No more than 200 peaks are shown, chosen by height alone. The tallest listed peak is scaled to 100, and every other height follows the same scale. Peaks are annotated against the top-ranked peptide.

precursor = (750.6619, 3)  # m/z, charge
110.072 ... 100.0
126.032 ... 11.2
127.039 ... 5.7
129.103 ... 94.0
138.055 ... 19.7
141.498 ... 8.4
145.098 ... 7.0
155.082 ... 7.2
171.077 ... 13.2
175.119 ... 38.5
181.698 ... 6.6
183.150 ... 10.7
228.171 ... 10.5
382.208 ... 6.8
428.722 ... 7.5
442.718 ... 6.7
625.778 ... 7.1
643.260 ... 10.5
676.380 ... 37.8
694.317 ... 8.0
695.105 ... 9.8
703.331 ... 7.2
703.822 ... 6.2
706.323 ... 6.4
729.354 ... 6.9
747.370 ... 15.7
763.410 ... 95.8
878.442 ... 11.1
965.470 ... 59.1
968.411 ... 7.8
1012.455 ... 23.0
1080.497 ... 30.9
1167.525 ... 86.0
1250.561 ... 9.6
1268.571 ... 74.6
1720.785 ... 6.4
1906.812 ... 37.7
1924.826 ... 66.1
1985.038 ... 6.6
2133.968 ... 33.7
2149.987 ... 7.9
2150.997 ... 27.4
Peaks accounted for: 110.07 (imm. H), 175.12 (y1), 228.17 (b2), 382.21 (y6++), 442.72 (b8-H3PO4++), 643.26 (b11++), 676.38 (y5), 694.32 (y12-H2O++), 747.37 (b7-H3PO4), 763.41 (y6), 878.44 (y7), 965.47 (y8), 1012.46 (y18-H3PO4++), 1080.50 (y9), 1167.53 (y10), 1250.56 (y11-H2O), 1268.57 (y11), 1924.83 (y17-H3PO4)
Hits:
1. KVSEAS[Phospho]YHTSDSDSPEKFR | tentative
2. KVS[Phospho]EASYHTSDSDSPEKFR | tentative
The doubt is over which residue is modified.
Organism: Exaiptasia diaphana

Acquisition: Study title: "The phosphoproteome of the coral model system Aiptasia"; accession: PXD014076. The analysed material came from Exaiptasia diaphana. Conditions of this sample: material: whole anemones; extract: TiO2 phosphopeptide enrichment after high pH fractionation. Protease used: trypsin. Peaks come from MaxQuant's processed lists, in which most multiply charged fragments are given as 1+.